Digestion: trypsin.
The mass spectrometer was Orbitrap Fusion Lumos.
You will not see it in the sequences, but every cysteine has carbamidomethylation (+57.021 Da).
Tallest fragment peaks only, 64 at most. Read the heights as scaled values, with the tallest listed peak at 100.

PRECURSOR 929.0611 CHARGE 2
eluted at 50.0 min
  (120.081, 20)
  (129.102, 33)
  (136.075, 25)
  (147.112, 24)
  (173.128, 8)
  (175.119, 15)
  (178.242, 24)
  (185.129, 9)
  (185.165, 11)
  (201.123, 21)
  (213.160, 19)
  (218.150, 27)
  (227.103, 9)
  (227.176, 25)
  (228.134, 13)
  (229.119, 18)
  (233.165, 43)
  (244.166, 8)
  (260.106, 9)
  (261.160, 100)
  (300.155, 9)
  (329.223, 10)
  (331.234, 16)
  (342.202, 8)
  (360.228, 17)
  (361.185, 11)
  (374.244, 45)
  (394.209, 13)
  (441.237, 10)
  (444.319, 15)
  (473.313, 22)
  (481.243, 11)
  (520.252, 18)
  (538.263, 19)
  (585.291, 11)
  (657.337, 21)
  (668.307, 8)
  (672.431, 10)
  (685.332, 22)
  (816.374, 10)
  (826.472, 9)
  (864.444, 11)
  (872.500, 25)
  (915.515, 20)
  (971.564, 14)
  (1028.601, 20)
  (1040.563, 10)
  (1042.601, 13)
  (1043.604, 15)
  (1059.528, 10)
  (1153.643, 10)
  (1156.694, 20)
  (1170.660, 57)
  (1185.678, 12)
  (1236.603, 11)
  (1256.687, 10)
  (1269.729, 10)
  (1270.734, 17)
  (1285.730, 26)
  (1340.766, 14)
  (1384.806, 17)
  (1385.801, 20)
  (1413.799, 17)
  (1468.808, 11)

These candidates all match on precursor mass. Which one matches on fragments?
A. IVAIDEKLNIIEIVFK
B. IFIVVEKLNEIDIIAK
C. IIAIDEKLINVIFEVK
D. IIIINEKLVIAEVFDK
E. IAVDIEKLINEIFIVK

B, sequence IFIVVEKLNEIDIIAK.

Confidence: 99%
Identified fragments: 147.112 is y1+; 218.150 is y2+; 331.234 is y3+; 444.319 is y4+; 672.431 is y6+; 915.515 is y8+; 1028.601 is y9+; 1156.694 is y10+; 1285.730 is y11+; 1384.806 is y12+; 261.160 is b2+; 374.244 is b3+; 473.313 is b4+; 1185.678 is b10+; 1413.799 is b12+; 129.102 is y1-H2O+; 201.123 is y2-NH3+; 233.165 is a2+; 1385.801 is a12+; 185.129 is internal IA; 185.165 is internal IV-CO; 213.160 is internal IV; 227.176 is internal II; 228.134 is internal LN; 229.119 is internal VE; 342.202 is internal IDI; 360.228 is internal FIV; 120.081 is imm. F